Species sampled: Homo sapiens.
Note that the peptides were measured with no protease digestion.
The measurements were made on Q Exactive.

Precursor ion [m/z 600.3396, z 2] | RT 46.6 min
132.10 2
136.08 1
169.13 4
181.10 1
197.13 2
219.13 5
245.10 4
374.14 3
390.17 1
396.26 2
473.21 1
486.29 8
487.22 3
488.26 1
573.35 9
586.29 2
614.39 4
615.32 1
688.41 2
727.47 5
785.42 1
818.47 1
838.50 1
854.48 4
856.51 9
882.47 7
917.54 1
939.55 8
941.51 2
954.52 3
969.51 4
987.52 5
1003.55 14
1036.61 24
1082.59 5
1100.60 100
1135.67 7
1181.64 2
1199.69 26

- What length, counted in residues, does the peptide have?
  It contains 11 residues.

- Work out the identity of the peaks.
  132.10 = y1, 219.13 = y2, 486.29 = y5, 614.39 = y6, 727.47 = y7, 856.51 = y8, 1003.55 = y9, 1100.60 = y10, 197.13 = b2, 473.21 = b4, 586.29 = b5, 838.50 = y8-H2O, 939.55 = y9-CH4SO, 1082.59 = y10-H2O, 917.54 = b9-CH4SO, 169.13 = a2, 245.10 = int PM[+15.9949], 374.14 = int PM[+15.9949]E, 390.17 = int M[+15.9949]EI, 396.26 = int IKPG, 487.22 = int PM[+15.9949]EI, 615.32 = int PM[+15.9949]EIK

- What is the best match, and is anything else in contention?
  VPM[+15.9949]EIKPGISL (99%)

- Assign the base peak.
  mz=1100.60; ion=y10; description=the last 10 residues (PMEIKPGISL), charge 1+

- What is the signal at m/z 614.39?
  The identity of the m/z 614.39 peak is y6: the last 6 residues (KPGISL), charge 1+.

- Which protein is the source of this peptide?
  Integrator complex subunit 9 (INTS9, Q9NV88), residues 527 to 537.